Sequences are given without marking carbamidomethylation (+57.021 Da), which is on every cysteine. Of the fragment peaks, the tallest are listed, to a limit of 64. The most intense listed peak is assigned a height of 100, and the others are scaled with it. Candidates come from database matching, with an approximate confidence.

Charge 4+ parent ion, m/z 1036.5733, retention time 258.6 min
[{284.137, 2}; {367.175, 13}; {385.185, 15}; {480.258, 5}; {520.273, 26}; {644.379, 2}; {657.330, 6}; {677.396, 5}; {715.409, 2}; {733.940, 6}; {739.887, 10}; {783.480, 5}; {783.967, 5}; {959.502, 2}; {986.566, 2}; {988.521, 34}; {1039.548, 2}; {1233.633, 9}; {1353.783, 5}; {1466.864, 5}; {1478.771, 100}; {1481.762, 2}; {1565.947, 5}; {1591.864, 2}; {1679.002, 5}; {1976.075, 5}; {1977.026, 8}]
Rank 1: LAAAFGLASLAKPAAIVIWTTTPWTIPANQALNIHPEFK (confidence 0.90)
Modifications: none | Elemental formula: C197H304N48O50 | Bonds covered: 12 of 38 | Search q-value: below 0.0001 | Source protein: Isoleucine--tRNA ligase (ileS, Q88Q92) | Protein positions: 219-257 | Taxon: Pseudomonas putida | Observed mass: 4142.264 Da | Stretches of unproven order: L1-L7, S9-A11, K12-A15, W19-T22, P23-T25, P27-I34, P36-K39
What each peak is: 520.273 [y4] | 657.330 [y5] | 1478.771 [y13] | 739.887 [y13 2+] | 1591.864 [y14] | 1976.075 [y17] | 988.521 [y17 2+] | 644.379 [b7] | 715.409 [b8] | 986.566 [b11] | 1353.783 [b15] | 677.396 [b15 2+] | 1466.864 [b16] | 733.940 [b16 2+] | 1565.947 [b17] | 783.480 [b17 2+] | 1679.002 [b18] | 284.137 [PW internal] | 367.175 [TPW-H2O internal] | 385.185 [TPW internal]

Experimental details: organism=Pseudomonas putida KT2440. Protein digestion was performed with trypsin. For these measurements the instrument was LTQ Orbitrap XL.